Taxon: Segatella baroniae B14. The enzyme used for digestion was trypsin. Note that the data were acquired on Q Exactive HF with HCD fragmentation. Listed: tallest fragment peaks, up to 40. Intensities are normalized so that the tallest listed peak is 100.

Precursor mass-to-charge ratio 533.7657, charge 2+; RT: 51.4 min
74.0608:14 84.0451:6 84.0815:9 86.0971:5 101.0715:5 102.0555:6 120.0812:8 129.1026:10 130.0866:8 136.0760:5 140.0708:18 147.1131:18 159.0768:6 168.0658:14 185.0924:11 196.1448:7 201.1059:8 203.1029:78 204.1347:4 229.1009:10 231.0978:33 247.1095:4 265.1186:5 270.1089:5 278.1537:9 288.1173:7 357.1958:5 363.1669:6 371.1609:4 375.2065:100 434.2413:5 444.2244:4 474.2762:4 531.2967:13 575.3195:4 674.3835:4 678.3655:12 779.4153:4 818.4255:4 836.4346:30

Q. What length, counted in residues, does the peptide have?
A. Number of residues: 10.

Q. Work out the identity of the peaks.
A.
- a1, 74.0608
- imm E-H2O, 84.0451
- imm K-NH3, 84.0815
- imm E, 102.0555
- imm F, 120.0812
- y1-H2O, 129.1026
- y1-NH3, 130.0866
- y1, 147.1131
- internal-GT, 159.0768
- internal-PM-CO, 201.1059
- a2, 203.1029
- internal-PM, 229.1009
- b2, 231.0978
- b3-H2O, 270.1089
- y2, 278.1537
- b3, 288.1173
- y3-H2O, 357.1958
- internal-GTFG, 363.1669
- b4-H2O, 371.1609
- y3, 375.2065
- y4, 474.2762
- y5, 531.2967
- y6, 678.3655
- y7, 779.4153
- y8-H2O, 818.4255
- y8, 836.4346

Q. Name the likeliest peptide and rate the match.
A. {"TEGTFGVPMK": 0.99}